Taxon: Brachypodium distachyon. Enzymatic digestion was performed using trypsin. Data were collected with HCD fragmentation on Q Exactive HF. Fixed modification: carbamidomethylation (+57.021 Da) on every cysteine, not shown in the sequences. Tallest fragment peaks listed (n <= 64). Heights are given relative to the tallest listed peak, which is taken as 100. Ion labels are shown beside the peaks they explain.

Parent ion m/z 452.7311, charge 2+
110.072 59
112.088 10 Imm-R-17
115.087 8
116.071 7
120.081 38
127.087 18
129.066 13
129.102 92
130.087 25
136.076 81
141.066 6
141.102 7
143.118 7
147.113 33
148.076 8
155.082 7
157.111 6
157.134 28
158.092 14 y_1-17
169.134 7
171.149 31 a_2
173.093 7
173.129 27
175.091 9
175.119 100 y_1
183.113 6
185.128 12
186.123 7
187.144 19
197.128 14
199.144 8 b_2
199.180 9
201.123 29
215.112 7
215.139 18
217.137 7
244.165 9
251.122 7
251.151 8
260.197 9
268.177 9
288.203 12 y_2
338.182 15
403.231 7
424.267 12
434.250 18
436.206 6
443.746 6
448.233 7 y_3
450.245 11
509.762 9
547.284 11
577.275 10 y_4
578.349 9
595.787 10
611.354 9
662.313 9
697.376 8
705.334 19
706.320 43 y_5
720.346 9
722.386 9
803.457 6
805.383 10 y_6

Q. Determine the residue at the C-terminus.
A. Arginine, written R.

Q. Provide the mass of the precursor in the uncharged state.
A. The value is 903.448 Da, the product of (m/z − 1.00728) and 2.

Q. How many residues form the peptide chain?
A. Number of residues: 7.

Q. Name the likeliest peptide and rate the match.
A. VVEECLR
Match confidence: 0.99

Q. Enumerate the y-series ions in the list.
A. y1, y2, y3, y4, y5 and y6.